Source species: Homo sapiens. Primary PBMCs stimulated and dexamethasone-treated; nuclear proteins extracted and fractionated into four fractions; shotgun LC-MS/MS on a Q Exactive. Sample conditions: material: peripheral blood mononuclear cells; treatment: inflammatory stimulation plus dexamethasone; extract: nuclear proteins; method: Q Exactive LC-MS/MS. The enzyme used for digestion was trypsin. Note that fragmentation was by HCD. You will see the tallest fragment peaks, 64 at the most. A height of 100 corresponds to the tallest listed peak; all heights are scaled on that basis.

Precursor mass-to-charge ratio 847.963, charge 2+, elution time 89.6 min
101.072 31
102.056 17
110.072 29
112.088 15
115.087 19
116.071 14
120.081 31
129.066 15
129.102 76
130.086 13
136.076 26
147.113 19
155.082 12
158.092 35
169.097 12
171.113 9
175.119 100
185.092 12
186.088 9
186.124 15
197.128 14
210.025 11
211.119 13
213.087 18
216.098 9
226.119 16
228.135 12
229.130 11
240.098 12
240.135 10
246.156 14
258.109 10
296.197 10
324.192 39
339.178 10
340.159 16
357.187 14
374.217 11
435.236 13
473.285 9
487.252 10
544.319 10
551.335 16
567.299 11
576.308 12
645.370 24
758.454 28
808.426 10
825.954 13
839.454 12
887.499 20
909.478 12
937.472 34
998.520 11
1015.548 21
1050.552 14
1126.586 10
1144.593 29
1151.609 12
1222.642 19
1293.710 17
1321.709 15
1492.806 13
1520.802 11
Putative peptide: [-17.0265]-QLVAREQEITAVQAR
Confidence: 99%
Molecular formula: C72H123N23O24
Intensity explained: 62%
Observed mass: 1693.911 Da
Residues whose order the peaks leave open: Q1-V3, A4-R5
Interpreted peaks: y1 +R (175.119); y2 +A (246.156); y3 +Q (374.217); y4 +V (473.285); y5 +A (544.319); y6 +T (645.370); y7 +I (758.454); y8 +E (887.499); y9 +Q (1015.548); y10 +E (1144.593); b3 +[-17.0265]-QLV (324.192); b5 +AR (551.335); b7 +EQ (808.426); b8 +E (937.472); b9 +I (1050.552); b10 +T (1151.609); b10^2+ (576.308); b11 +A (1222.642); b12 +V (1321.709); b14 +QA (1520.802); y1-NH3 (158.092); y2-NH3 (229.130); y3-NH3 (357.187); y9-NH3 (998.520); y10-H2O (1126.586); b10-H2O^2+ (567.299); a2 (197.128); a3 (296.197); a8 (909.478); a12 (1293.710); a14 (1492.806); precursor-NH3^2+ (839.454); internal-VA (171.113); internal-VQ (228.135); internal-EQ-H2O (240.098); internal-EQ (258.109); immonium Q (101.072); immonium E (102.056); immonium R-NH3 (112.088)